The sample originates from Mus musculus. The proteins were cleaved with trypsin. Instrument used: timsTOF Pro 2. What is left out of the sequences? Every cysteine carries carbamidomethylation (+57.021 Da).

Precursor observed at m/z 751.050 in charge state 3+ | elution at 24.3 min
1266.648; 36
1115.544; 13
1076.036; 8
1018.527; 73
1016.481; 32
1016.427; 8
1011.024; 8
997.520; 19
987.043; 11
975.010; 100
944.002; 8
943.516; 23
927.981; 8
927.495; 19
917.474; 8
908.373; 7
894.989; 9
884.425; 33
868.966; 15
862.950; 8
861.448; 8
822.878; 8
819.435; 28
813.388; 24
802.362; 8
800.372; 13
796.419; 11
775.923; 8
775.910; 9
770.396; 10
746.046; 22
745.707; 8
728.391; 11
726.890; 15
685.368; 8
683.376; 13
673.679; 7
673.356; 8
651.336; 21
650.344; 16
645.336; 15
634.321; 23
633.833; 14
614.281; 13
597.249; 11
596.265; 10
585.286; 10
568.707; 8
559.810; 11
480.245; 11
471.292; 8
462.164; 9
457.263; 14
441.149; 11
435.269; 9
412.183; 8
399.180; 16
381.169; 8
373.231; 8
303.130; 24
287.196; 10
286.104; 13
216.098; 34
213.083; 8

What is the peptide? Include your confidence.
SQSPDVSVGKPATIATNLYM[Oxidation]R
Conf.: 99%

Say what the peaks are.
y18^2+	975.01
y19^2+	1018.53
y11	1266.65
b2	216.10
y7	884.43
y15^2+	819.44
y6	813.39
b3	303.13
y8	997.52
y18^3+	650.34
y16^2+	868.97
y11^2+	633.83
b6	614.28
b8	800.37
b3-NH3	286.10
b6-NH3	597.25
b6-H2O	596.27
b16^2+	770.40
y14^2+	775.92
y17-H2O^2+	917.47